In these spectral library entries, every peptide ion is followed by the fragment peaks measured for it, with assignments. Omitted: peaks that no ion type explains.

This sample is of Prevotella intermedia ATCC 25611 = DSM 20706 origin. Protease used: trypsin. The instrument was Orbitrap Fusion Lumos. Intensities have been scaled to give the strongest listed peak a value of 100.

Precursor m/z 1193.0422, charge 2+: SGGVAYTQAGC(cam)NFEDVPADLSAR
136.075   3.2 [imm Y]
175.118   6.6 [y1]
202.082   6.6 [b3]
230.113   3.3 [int. TQ]
235.107   2.9 [int. AY]
246.156   3.5 [y2]
265.118   1.8 [int. YT]
273.155   10.0 [a4]
283.139   3.4 [b4-H2O]
284.123   1.8 [int. PAD]
285.155   2.6 [int. GGVA]
301.150   10.7 [b4]
333.188   10.9 [y3]
336.155   2.3 [int. AYT]
344.192   6.8 [a5]
354.177   7.3 [b5-H2O]
372.187   12.8 [b5]
391.198   2.4 [int. GVAY]
393.177   2.0 [int. YTQ]
397.208   1.7 [int. PADL]
446.272   37.3 [y4]
464.214   4.4 [int. AYTQ]
507.255   4.7 [a6]
517.240   4.9 [b6-H2O]
535.251   5.4 [b6]
561.299   5.0 [y5]
618.287   4.6 [b7-H2O]
632.335   4.3 [y6]
636.300   3.0 [b7]
711.378   1.7 [y7-H2O]
712.364   4.8 [y7-NH3]
729.388   100.0 [y7]
746.346   3.4 [b8-H2O]
764.356   2.6 [b8]
817.384   3.2 [b9-H2O]
828.457   44.5 [y8]
835.394   3.8 [b9]
943.484   16.9 [y9]
1072.526   12.8 [y10]
1219.594   10.6 [y11]
1316.612   2.6 [y12-NH3]
1333.636   12.0 [y12]
1493.667   8.2 [y13]
1533.671   2.6 [y14-NH3]
1550.687   33.4 [y14]
1604.700   1.9 [y15-NH3]
1621.724   24.1 [y15]
1731.771   2.3 [y16-H2O]
1732.761   6.4 [y16-NH3]
1749.783   7.7 [y16]
1850.831   12.1 [y17]
Confidence in the match: 99%